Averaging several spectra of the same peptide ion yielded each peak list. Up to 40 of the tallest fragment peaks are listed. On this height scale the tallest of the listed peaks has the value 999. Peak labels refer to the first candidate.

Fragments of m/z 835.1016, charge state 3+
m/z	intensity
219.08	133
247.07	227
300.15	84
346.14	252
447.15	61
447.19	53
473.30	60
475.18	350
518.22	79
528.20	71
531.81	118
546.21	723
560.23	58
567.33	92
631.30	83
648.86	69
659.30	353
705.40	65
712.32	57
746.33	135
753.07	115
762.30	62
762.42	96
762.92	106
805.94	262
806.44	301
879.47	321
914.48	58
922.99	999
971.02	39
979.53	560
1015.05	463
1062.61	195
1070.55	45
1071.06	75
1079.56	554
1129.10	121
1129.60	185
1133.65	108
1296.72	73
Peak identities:
- y4, 473.30
- y9, 1062.61
- y9^2, 531.81
- y10, 1133.65
- y10^2, 567.33
- y11, 1296.72
- y11^2, 648.86
- y12^2, 705.40
- y13^2, 762.42
- y14^2, 805.94
- y15^2, 879.47
- y16^2, 922.99
- y17^2, 979.53
- y18^2, 1015.05
- y19^2, 1079.56
- y20^2, 1129.10
- y20^3, 753.07
- b2, 247.07
- b3, 346.14
- b4, 475.18
- b5, 546.21
- b6, 659.30
- b7, 746.33
- y16-17^2, 914.48
- y17-17^2, 971.02
- y19-18^2, 1070.55
- y19-17^2, 1071.06
- b5-18, 528.20
- a2, 219.08
- a4, 447.19
- a5, 518.22
- a6, 631.30
- int(VEA), 300.15
- y13^2+i, 762.92
- y14^2+i, 806.44
- y20^2+i, 1129.60
Call: DMVEAISFSNLYAPEHLIINVK (99%)
Modified residues: none | Chemical formula: C114H179N27O34S | Calculated mass: 2502.2828 Da | Bond coverage: 13 of 21 | Order not fixed by the main ion series: D1-M2, P14-I18, I19-K22

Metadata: Origin (species): Zea mays. MS/MS fragmentation: CID.